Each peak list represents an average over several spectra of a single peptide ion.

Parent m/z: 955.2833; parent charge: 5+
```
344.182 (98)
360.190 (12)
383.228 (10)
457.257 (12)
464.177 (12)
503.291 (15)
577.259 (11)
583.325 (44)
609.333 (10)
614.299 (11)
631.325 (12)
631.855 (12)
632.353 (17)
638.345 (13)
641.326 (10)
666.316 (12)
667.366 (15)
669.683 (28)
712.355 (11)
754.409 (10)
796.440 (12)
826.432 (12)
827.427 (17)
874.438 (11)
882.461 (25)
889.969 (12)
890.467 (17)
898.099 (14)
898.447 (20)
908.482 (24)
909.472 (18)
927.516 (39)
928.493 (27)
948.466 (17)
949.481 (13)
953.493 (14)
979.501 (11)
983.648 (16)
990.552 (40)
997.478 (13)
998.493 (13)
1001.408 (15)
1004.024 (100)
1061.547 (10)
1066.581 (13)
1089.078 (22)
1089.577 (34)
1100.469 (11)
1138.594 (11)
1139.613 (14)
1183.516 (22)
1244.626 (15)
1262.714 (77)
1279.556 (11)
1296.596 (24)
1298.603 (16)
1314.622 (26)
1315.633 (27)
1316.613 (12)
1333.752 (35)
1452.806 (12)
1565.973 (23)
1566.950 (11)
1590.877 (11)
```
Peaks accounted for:
583.325  y11++
631.855  y12++
632.353  y12++ 13C
667.366  y13++
669.683  y20+++
754.409  y6
882.461  y8
889.969  y18++
890.467  y18++ 13C
953.493  y9
1001.408  b9
1004.024  y20++
1066.581  y10
1089.078  y22++
1089.577  y22++ 13C
1100.469  b10
1138.594  y23++
1183.516  b11-H2O
1262.714  y12
1296.596  b12-H2O
1314.622  b12
1315.633  b12 13C
1333.752  y13
1590.877  y16
Proposed sequence: VSFSYDGNMVTLPVEISEGLTAGQ(+0.98)VGLPMGMSGIAPVLAGAHLEDLK (prob. 80%) / VSFSYDGN(+0.98)MVTLPVEISEGLTAGQVGLPMGMSGIAPVLAGAHLEDLK (prob. 10%)

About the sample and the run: Sample origin: Escherichia coli. Fragmentation was carried out by HCD.